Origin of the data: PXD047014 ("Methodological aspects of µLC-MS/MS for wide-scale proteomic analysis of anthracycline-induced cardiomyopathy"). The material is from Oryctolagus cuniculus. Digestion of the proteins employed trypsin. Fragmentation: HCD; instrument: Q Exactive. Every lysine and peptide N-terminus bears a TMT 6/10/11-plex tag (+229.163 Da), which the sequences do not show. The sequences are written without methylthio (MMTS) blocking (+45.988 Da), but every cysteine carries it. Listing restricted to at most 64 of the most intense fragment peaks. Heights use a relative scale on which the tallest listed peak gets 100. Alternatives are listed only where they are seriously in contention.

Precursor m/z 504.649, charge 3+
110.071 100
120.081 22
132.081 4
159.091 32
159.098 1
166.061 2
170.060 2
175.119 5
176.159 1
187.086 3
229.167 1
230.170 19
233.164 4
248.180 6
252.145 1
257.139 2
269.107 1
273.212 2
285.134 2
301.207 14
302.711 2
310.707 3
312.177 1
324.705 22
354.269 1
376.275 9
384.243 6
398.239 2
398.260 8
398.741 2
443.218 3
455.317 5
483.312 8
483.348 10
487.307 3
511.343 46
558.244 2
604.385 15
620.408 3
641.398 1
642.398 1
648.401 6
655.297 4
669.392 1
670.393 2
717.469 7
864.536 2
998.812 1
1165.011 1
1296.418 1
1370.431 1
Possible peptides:
* APIHFIVEK	confident, 99%
Chemical formula: C67[13C]8H120N14[15N]2O16 | Source protein: Platelet and endothelial cell adhesion molecule 1 (PECAM1, G1T8Z3) | Organism: Oryctolagus cuniculus | Neutral mass: 1510.925 Da
Fragment assignments:
110.071 100 H immonium
120.081 22 F immonium
132.081 4 ?
159.091 32 ?
159.098 1 ?
166.061 2 ?
170.060 2 ?
175.119 5 ?
176.159 1 ?
187.086 3 ?
229.167 1 ?
230.170 19 intact tag
233.164 4 ?
248.180 6 ?
252.145 1 ?
257.139 2 int. HF-CO
269.107 1 ?
273.212 2 a1
285.134 2 int. HF
301.207 14 b1
302.711 2 ?
310.707 3 ?
312.177 1 ?
324.705 22 b4^2
354.269 1 ?
376.275 9 y1
384.243 6 ?
398.239 2 b5^2
398.260 8 b2
398.741 2 ?
443.218 3 ?
455.317 5 ?
483.312 8 ?
483.348 10 a3
487.307 3 y2-H2O
511.343 46 b3
558.244 2 ?
604.385 15 y3
620.408 3 a4
641.398 1 ?
642.398 1 ?
648.401 6 b4
655.297 4 ?
669.392 1 ?
670.393 2 ?
717.469 7 y4
864.536 2 y5
998.812 1 ?
1165.011 1 ?
1296.418 1 ?
1370.431 1 ?